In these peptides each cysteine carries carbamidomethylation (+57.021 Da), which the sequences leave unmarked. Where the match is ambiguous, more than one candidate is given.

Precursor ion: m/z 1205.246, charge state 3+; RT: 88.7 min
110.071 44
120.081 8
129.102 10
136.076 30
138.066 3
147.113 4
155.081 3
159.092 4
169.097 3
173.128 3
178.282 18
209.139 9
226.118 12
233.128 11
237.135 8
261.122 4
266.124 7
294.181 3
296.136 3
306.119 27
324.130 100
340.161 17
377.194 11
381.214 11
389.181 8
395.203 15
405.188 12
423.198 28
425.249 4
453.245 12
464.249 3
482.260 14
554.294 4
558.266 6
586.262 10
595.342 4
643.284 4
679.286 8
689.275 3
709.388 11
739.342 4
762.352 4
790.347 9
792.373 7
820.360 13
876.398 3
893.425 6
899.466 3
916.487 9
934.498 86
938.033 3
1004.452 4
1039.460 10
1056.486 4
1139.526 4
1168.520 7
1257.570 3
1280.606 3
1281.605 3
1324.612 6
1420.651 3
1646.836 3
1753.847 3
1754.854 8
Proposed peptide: EGHVYGFGLSNYHQLGTPGTGSCFIPQNLTSFK
Chance of being right: 0.90
Molecular formula: C163H237N43O49S; Calculated monoisotopic mass: 3612.7096 Da; Explained intensity: 75%; Protein match: Regulator of chromosome condensation (Rcc1, Q8VE37); Observed mass: 3612.716 Da; Order not shown by the fragments: E1-H3, G8-T17, P18-I25, P26-Q27
Interpreted peaks: 110.071 is immonium H; 120.081 is immonium F; 129.102 is y(1)-H2O+; 136.076 is immonium Y; 147.113 is y(1)+; 155.081 is int PG; 209.139 is int HV-CO; 226.118 is int PQ; 237.135 is int HV; 266.124 is int HQ; 294.181 is y(2)+; 296.136 is a(3)+; 306.119 is b(3)-H2O+; 324.130 is b(3)+; 340.161 is int PQN; 381.214 is y(3)+; 395.203 is a(4)+; 405.188 is b(4)-H2O+; 423.198 is b(4)+; 453.245 is int IPQN; 464.249 is y(4)-H2O+; 482.260 is y(4)+; 554.294 is int PQNLT; 558.266 is a(5)+; 586.262 is b(5)+; 595.342 is y(5)+; 643.284 is b(6)+; 709.388 is y(6)+; 762.352 is a(7)+; 790.347 is b(7)+; 916.487 is y(8)-H2O+; 934.498 is y(8)+; 1753.847 is y(16)+

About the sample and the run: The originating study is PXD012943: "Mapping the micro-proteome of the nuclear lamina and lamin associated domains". Sample origin: Mus musculus. Digestion protease: trypsin. Fragment spectra were generated by HCD and measured on LTQ Orbitrap.